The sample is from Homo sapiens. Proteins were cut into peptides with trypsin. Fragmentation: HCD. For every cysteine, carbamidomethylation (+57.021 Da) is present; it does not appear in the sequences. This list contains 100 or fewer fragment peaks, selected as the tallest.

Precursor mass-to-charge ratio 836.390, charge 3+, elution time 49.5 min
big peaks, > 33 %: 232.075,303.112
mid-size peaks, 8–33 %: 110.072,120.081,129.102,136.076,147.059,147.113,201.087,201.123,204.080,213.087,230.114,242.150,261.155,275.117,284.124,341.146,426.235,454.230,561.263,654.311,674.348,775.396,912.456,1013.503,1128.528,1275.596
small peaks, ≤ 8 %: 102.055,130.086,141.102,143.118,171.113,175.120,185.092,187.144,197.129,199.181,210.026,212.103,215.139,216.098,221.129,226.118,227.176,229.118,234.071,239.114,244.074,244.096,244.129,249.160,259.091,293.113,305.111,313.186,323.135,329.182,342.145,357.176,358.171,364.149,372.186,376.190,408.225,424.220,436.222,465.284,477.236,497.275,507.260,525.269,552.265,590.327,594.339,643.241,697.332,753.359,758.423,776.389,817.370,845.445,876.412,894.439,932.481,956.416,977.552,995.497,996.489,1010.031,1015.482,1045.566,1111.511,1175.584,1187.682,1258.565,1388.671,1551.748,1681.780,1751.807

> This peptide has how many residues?
Peptide length = 23 residues.

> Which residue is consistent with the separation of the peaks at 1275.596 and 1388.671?
That is a gap of 113.075, so it matches leucine or isoleucine (L/I) (residue mass 113.084).

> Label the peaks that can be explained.
102.055 is immonium E; 110.072 is immonium H; 120.081 is immonium F; 129.102 is y_1-H2O; 130.086 is y_1-NH3; 136.076 is immonium Y; 143.118 is internal GL-CO; 147.059 is a_1; 147.113 is y_1; 171.113 is internal GL; 185.092 is internal PD-CO; 187.144 is internal TL-CO; 197.129 is internal TL-H2O; 201.087 is internal AE; 204.080 is a_2; 213.087 is internal PD; 215.139 is internal TL; 226.118 is internal GAP; 232.075 is b_2; 239.114 is internal TH; 242.150 is internal AGL; 244.129 is y_2-NH3; 261.155 is y_2; 275.117 is a_3; 284.124 is internal APD; 293.113 is internal EY; 303.112 is b_3; 313.186 is internal AGLA; 341.146 is internal GAPD; 357.176 is internal DAGL; 364.149 is internal AEY; 372.186 is y_3-H2O; 424.220 is internal YLF; 454.230 is internal PDAGL; 477.236 is internal LAEY; 507.260 is y_9^2; 525.269 is internal PDAGLA; 561.263 is y_5; 643.241 is b_7; 674.348 is y_6; 775.396 is y_7; 876.412 is y_15^2; 894.439 is y_8-H2O; 912.456 is y_8; 956.416 is b_10; 995.497 is y_9-H2O; 1013.503 is y_9; 1111.511 is y_10-NH3; 1128.528 is y_10; 1258.565 is y_11-NH3; 1275.596 is y_11; 1388.671 is y_12; 1551.748 is y_13; 1751.807 is y_15

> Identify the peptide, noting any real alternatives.
* (carb)-MGAPDAGLAEYLFDTHTLGNENK 0.99

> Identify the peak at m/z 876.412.
That's y_15^2 at m/z 876.412, in other words the last 15 residues (AEYLFDTHTLGNENK), charge 2+.

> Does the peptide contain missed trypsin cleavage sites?
There are none.